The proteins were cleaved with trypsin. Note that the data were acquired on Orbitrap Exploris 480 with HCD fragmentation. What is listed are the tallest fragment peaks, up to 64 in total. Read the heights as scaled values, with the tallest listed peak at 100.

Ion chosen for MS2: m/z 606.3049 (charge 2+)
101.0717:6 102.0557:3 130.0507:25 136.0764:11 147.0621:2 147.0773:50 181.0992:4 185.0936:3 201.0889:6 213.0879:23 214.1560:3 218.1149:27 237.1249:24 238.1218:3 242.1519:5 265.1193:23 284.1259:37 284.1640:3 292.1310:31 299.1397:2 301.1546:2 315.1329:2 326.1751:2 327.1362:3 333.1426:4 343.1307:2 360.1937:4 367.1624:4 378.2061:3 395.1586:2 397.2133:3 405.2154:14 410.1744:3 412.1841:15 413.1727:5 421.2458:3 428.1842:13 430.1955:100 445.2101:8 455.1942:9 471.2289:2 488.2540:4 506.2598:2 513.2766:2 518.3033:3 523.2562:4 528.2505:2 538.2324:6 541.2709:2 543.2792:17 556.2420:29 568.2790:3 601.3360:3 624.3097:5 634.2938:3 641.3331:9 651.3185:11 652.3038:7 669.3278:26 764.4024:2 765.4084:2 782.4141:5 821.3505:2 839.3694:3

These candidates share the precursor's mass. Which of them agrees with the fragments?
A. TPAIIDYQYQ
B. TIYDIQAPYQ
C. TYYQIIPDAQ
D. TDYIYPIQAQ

TYYQIIPDAQ, choice C.

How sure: secure
Fragment assignments:
mz,ion
101.0717,Imm-Q
130.0507,y1-NH3
136.0764,Imm-Y
147.0773,y1
185.0936,int PD-CO
201.0889,y2-NH3
213.0879,int PD
214.1560,int QI-CO
218.1149,y2
237.1249,a2
242.1519,int QI
265.1193,b2
284.1259,int PDA
292.1310,int YQ
299.1397,int YY-CO
315.1329,y3-H2O
326.1751,int IPD
327.1362,int YY
333.1426,y3
397.2133,int IPDA
405.2154,int YQI
410.1744,b3-H2O
412.1841,y4-H2O
413.1727,y4-NH3
428.1842,b3
430.1955,y4
455.1942,int YYQ
518.3033,int YQII
528.2505,a4
538.2324,b4-H2O
543.2792,y5
556.2420,b4
568.2790,int YYQI
641.3331,a5
651.3185,b5-H2O
652.3038,b5-NH3
669.3278,b5
764.4024,b6-H2O
782.4141,b6